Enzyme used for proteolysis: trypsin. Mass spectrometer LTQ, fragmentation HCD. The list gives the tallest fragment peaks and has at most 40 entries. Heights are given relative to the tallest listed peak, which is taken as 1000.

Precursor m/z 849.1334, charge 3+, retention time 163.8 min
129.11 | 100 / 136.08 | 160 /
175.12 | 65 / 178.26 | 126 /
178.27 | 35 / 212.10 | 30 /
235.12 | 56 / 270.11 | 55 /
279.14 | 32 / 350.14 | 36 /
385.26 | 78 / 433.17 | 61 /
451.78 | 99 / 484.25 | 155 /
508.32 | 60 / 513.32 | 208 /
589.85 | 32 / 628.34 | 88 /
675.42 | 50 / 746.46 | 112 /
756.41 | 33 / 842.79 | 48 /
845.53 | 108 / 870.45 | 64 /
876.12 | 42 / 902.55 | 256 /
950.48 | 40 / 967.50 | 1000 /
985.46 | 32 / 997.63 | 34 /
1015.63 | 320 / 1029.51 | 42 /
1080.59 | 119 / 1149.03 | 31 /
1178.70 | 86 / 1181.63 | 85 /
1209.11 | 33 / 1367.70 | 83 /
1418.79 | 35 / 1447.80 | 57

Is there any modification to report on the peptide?
Yes, modified as follows: deamidation on N19.

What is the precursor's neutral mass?
Result 2544.378 Da; calc: (m/z − 1.00728) × 3.

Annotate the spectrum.
y1 +R	175.12
y3 +PI	385.26
y5 +GA	513.32
y6 +N(deam)	628.34
y7 +Q	756.41
y8 +N	870.45
y9 +P	967.50
y9 2+	484.25
y10 +L	1080.59
y11 +T	1181.63
y13 +GE	1367.70
b2 +HP	235.12
b6	675.42
b7 +A	746.46
b8 +V	845.53
b9 +G	902.55
b9 2+	451.78
b10 +L	1015.63
b10 2+	508.32
b11 +Y	1178.70
b11 2+	589.85
y9-NH3	950.48
b10-H2O	997.63
b14-H2O	1447.80
int(PN)	212.10
int(YGE)	350.14
Imm-Y	136.08

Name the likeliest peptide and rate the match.
HPLTLLAVGLYGETLPNQN(deam)GAPIR, 99%

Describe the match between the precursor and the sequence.
Expected m/z 849.1306; deviation +3.3 ppm.

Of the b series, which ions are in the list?
b2, b6, b7, b8, b9, b10 and b11.